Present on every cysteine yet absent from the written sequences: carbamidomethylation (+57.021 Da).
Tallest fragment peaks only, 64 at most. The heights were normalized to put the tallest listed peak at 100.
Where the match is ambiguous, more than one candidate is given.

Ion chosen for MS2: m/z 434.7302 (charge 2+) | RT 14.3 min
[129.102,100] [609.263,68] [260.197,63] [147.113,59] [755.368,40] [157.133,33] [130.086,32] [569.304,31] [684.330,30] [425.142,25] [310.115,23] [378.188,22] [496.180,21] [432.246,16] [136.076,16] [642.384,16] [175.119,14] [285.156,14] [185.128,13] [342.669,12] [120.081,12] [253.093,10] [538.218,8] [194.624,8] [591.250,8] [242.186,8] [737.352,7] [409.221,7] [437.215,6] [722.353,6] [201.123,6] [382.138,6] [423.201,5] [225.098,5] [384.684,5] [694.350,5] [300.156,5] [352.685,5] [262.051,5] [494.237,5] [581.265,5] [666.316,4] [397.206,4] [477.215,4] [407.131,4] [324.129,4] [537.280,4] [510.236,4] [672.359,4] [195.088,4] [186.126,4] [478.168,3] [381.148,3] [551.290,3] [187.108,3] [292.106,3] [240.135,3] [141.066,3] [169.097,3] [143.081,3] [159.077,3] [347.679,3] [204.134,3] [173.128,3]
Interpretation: LADHGDLK, high
Monoisotopic mass: 867.4450 Da
Bonds covered: 7 of 7
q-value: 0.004
Residues the ladder does not order: none
Matched peaks: {"147.113": "y1 +K", "260.197": "y2 +L", "432.246": "y4 +GD", "569.304": "y5 +H", "285.156": "y5^2", "684.330": "y6 +D", "342.669": "y6^2", "755.368": "y7 +A", "378.188": "y7^2", "185.128": "b2 +LA", "300.156": "b3 +D", "437.215": "b4 +H", "494.237": "b5 +G", "609.263": "b6 +D", "722.353": "b7 +L", "129.102": "y1-H2O", "130.086": "y1-NH3", "242.186": "y2-H2O", "551.290": "y5-H2O", "666.316": "y6-H2O", "737.352": "y7-H2O", "591.250": "b6-H2O", "157.133": "a2", "409.221": "a4", "581.265": "a6", "694.350": "a7", "195.088": "int HG", "225.098": "int DH-CO", "253.093": "int DH", "310.115": "int DHG", "324.129": "int ADH", "423.201": "int HGDL", "425.142": "int DHGD"}

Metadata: Digestion of the proteins employed trypsin. Instrument and fragmentation method: Q Exactive HF, HCD.